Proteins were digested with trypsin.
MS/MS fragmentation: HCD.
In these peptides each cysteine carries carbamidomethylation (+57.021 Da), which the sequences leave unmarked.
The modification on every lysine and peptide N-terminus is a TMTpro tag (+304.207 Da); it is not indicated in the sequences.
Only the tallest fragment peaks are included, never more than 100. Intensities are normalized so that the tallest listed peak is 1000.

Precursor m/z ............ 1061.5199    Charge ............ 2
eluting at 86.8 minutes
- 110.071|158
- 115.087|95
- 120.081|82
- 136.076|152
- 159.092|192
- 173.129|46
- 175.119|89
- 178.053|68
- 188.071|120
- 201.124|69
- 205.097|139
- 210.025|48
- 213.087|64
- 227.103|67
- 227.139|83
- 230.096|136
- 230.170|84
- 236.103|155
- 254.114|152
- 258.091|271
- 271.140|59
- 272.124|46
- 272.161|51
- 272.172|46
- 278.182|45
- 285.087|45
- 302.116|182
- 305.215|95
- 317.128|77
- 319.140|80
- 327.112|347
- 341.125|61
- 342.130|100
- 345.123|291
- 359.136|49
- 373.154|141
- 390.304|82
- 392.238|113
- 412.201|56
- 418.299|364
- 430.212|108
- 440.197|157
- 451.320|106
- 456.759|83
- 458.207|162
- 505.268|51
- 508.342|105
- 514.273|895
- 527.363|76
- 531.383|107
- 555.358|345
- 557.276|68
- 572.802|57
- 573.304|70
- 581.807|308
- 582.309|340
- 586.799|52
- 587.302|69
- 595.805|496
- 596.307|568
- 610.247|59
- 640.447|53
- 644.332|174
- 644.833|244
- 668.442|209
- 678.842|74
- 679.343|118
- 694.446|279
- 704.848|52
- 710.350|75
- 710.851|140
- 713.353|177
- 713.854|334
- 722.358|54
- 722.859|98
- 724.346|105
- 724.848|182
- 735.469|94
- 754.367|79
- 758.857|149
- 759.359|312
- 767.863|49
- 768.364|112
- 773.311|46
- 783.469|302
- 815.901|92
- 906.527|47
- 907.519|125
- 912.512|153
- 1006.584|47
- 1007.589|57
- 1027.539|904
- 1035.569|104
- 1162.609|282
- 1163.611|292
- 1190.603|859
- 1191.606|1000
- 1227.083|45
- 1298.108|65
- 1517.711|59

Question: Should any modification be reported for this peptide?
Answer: No, none to report.

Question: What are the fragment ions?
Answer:
| m/z | ion |
|---|---|
| 205.097 | y1 +W |
| 319.140 | y2 +N |
| 418.299 | b1 +L |
| 555.358 | b2 +H |
| 668.442 | b3 +L |
| 783.469 | b4 +D |
| 912.512 | b5 +E |
| 1027.539 | b6 +D |
| 1190.603 | b7 +Y |
| 595.805 | b7²⁺ |
| 644.332 | b8²⁺ +P |
| 724.346 | b9²⁺ +C |
| 767.863 | b10²⁺ +S |
| 302.116 | y2-NH3 |
| 359.136 | y3-NH3 |
| 458.207 | y4-NH3 |
| 586.799 | b7-H2O²⁺ |
| 758.857 | b10-H2O²⁺ |
| 390.304 | a1 |
| 527.363 | a2 |
| 640.447 | a3 |
| 1162.609 | a7 |
| 271.140 | int(VGN) |
| 327.112 | int(PCS-H2O) |
| 345.123 | int(PCS) |
| 557.276 | int(PCSLV) |
| 110.071 | immonium H |
| 136.076 | immonium Y |
| 159.092 | immonium W |
| 305.215 | tag ion |
| 587.302 | b7-H2O²⁺ M+1 |
| 596.307 | b7²⁺ M+1 |
| 644.833 | b8²⁺ M+1 |
| 724.848 | b9²⁺ M+1 |
| 1163.611 | a7 M+1 |
| 1191.606 | b7 M+1 |

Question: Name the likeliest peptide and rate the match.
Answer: LHLDEDYPCSLVGNW
Certainty: 99%

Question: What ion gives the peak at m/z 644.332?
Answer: The ion b8²⁺ accounts for m/z 644.332: the first 8 residues (LHLDEDYP), charge 2+.

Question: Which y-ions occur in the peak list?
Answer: y1 and y2.